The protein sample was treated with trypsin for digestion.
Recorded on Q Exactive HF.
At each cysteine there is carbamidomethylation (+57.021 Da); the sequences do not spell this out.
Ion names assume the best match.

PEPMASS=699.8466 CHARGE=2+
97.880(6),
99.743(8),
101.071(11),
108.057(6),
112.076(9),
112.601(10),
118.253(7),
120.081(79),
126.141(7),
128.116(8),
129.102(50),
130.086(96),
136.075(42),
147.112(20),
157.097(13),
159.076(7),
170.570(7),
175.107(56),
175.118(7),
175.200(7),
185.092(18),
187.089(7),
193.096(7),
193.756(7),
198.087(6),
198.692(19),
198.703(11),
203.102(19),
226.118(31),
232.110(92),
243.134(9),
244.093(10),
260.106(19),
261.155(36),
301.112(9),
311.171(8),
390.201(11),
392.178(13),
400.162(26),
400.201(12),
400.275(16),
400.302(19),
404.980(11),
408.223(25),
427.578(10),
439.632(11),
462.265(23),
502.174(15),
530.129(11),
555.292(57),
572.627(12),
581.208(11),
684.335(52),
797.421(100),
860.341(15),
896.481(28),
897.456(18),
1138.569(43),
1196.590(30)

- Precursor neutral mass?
  Neutral mass: 1397.679 Da; formula: (m/z − 1.00728) × 2.

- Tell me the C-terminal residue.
  Lysine, written K.

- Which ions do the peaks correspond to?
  {"147.112": "y1", "261.155": "y2", "408.223": "y3", "555.292": "y4", "684.335": "y5", "797.421": "y6", "896.481": "y7", "1196.590": "y10", "203.102": "b2", "129.102": "y1-18", "130.086": "y1-17", "185.092": "b2-18", "175.107": "a2", "159.076": "int. TG", "243.134": "int. LE", "244.093": "int. DQ", "301.112": "int. GDQ", "390.201": "int. LEF", "101.071": "immonium Q", "120.081": "immonium F"}

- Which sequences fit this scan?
    TTGDQVLEFFNK	very strong

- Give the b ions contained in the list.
  b2.

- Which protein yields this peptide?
  Putative sfrs11 protein (G4V7Z2), residues 177 to 188.

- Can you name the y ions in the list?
  y1, y2, y3, y4, y5, y6, y7 and y10.